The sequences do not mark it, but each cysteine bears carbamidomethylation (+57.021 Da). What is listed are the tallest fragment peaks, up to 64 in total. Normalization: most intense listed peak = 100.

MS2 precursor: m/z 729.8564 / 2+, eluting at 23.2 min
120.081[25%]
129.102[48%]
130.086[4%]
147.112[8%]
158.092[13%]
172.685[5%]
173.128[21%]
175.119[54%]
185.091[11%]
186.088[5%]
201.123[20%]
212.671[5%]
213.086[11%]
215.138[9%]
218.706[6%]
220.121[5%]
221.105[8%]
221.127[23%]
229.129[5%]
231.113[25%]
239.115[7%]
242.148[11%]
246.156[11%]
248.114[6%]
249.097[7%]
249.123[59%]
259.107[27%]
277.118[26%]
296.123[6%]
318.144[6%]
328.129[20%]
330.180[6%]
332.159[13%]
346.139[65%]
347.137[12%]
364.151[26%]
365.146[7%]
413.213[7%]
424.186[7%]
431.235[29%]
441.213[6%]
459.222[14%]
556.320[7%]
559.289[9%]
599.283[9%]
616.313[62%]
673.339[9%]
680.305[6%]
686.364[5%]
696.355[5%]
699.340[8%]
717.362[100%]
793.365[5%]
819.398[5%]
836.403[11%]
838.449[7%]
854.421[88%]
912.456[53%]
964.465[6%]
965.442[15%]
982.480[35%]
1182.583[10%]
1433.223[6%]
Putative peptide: EFSLQHTGQGQAR, 0.99
Modifications: none
Chemical formula: C61H95N21O21
Calculated monoisotopic mass: 1457.7011 Da
Error: -2.0 ppm
Observed mass: 1457.698 Da
Residues whose order the peaks leave open: E1-F2, G10-Q11
Assigned peaks: 120.081 = F immonium | 158.092 = y1-NH3 | 173.128 = internal SL-CO | 175.119 = y1 | 186.088 = internal GQ | 201.123 = internal SL | 221.105 = internal HT-H2O | 229.129 = y2-NH3 | 239.115 = internal HT | 242.148 = internal LQ | 246.156 = y2 | 249.123 = a2 | 259.107 = b2-H2O | 277.118 = b2 | 346.139 = b3-H2O | 364.151 = b3 | 431.235 = y4 | 459.222 = b4-H2O | 559.289 = y5 | 599.283 = y6-NH3 | 616.313 = y6 | 717.362 = y7 | 836.403 = y8-H2O | 854.421 = y8 | 964.465 = y9-H2O | 982.480 = y9

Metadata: Species listed for the study: Candida albicans and Proteus mirabilis HI4320. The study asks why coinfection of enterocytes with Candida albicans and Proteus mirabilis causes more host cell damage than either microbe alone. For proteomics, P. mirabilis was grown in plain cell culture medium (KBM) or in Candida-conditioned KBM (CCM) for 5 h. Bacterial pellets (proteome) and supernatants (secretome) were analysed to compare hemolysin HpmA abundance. Recorded for this sample: strain: HI4320; medium: KBM cell culture medium; treatment: none (unconditioned medium); time: 5 h. The proteins had been digested by trypsin. MS used: Q Exactive HF.